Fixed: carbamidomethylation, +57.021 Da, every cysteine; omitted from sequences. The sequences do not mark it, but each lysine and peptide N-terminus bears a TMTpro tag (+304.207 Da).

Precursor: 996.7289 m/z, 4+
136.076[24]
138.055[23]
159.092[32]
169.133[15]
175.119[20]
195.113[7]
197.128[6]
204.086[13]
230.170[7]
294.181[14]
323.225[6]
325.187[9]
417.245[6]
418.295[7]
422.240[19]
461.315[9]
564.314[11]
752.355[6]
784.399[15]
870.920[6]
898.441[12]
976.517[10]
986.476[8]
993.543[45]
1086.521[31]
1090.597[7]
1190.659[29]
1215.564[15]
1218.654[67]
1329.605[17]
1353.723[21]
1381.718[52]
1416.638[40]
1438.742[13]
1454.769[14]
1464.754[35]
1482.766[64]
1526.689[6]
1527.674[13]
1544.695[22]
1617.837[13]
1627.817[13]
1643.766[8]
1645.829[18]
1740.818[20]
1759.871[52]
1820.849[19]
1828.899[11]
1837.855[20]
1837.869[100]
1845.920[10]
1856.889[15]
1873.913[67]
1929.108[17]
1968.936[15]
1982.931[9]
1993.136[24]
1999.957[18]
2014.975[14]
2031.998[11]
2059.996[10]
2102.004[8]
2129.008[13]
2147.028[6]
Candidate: RPYTGNPQYTYNNWSPPVQSNETSNGYFLER
Estimated probability: 0.99
Close rivals: nothing close
PTMs: only the fixed ones | Error: +0.7 ppm | Explained intensity: 83% | Bond coverage: 23 of 30 | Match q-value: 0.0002 | From protein: ubiquitinyl hydrolase 1 (Usp9x, A0A0G2K2C7) | Stretches of unproven order: P2-N6, T23-S24, G26-Y27, L29-E30
Peak identities: immonium Y 136.076, immonium W 159.092, int PV-CO 169.133, y1+ 175.119, int PP 195.113, int PV 197.128, int PPV 294.181, int PVQ 325.187, y3+ 417.245, int PPVQ 422.240, b1+ 461.315, y4+ 564.314, y6+ 784.399, y15++ 870.920, y7+ 898.441, b6-NH3+ 976.517, b6+ 993.543, y9+ 1086.521, b7+ 1090.597, a8+ 1190.659, y10+ 1215.564, b8+ 1218.654, y11+ 1329.605, a9+ 1353.723, b9+ 1381.718, y12+ 1416.638, a10+ 1454.769, b10-H2O+ 1464.754, b10+ 1482.766, y13-H2O+ 1526.689, y13-NH3+ 1527.674, y13+ 1544.695, a11+ 1617.837, b11-H2O+ 1627.817, y14+ 1643.766, b11+ 1645.829, y15+ 1740.818, b12+ 1759.871, y16-NH3+ 1820.849, y16+ 1837.869, a13+ 1845.920, b13-NH3+ 1856.889, b13+ 1873.913, a14+ 2031.998, b14+ 2059.996, b15-H2O+ 2129.008, b15+ 2147.028

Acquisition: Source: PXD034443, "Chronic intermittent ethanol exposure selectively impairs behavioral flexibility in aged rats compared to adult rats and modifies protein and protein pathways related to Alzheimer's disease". The sample comes from Rattus norvegicus. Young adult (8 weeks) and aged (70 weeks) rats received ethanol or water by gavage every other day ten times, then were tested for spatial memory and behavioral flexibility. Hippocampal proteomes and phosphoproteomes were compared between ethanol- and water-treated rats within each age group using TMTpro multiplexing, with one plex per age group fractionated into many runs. For digestion, trypsin was used. MS/MS acquired on Q Exactive HF.